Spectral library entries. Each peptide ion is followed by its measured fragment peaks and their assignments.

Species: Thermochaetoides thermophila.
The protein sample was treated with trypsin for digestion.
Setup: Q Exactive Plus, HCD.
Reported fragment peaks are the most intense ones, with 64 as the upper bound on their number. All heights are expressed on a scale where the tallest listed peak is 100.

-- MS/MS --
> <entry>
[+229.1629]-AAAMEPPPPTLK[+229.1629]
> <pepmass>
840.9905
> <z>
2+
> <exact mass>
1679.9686
m/z|I %|ion
101.070|2|
108.734|2|
136.075|2|
143.117|3|
173.465|13|
175.118|3|
195.112|3|internal PP
230.170|27|whole tag
248.180|6|
256.201|3|
273.212|5|a1
301.206|14|b1
344.252|3|a2
372.243|20|b2
376.274|23|y1
392.759|9|
400.710|2|
415.286|5|a3
441.285|9|y6(2+)
443.280|35|b3
489.358|8|y2
489.812|14|y7(2+)
544.363|5|
546.325|6|a4
560.396|3|
562.337|3|
572.396|5|y3-18
574.321|34|b4
590.406|3|y3
603.349|3|internal PPPPTL
648.350|5|
648.683|7|
649.018|3|
659.465|3|
675.368|21|a5
677.365|4|
687.458|15|y4
702.361|4|
703.363|100|b5
783.509|4|
784.511|55|y5
800.416|24|b6
808.910|3|
809.419|4|
821.492|6|
823.498|3|
824.505|4|
831.995|4|
880.562|3|
881.564|54|y6
887.579|2|
897.467|3|b7
903.460|4|
960.606|2|y7-18
977.613|4|
978.616|91|y7
1089.647|7|y8-18
1107.663|5|y8
1238.698|4|y9
1309.738|3|y10
1380.765|3|y11
1523.859|5|
1525.877|4|
1526.863|5|
Match confidence: almost certain, 99%